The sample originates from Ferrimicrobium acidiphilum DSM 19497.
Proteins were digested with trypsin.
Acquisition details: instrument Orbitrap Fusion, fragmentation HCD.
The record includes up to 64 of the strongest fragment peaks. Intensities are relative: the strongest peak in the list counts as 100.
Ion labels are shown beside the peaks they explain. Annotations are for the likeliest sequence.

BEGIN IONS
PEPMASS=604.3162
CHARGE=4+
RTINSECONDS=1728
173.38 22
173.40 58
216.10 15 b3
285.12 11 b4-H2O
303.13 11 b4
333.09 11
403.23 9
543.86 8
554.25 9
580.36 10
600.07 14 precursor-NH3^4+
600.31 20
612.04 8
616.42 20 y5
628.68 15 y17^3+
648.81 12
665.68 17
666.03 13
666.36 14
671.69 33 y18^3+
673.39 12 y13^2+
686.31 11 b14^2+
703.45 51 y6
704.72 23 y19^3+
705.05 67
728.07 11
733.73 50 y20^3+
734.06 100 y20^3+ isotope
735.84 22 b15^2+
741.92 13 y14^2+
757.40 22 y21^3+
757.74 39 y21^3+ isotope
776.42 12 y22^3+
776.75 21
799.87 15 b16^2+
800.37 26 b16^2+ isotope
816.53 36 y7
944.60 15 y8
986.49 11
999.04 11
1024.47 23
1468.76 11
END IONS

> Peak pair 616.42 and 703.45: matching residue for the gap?
Here the gap is 87.03, a match for serine (S) with its residue mass of 87.03.

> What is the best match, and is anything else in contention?
SGASVETHYHSTGGVQLSSIIKR (confidence 99%)

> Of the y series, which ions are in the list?
y5, y6, y7, y8, y13, y14, y17, y18, y19, y20, y21 and y22.

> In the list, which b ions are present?
b3, b4, b14, b15 and b16.

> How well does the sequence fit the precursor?
From the calculated m/z, 604.3160, an error of +0.3 ppm follows.

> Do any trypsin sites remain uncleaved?
1, namely after K22.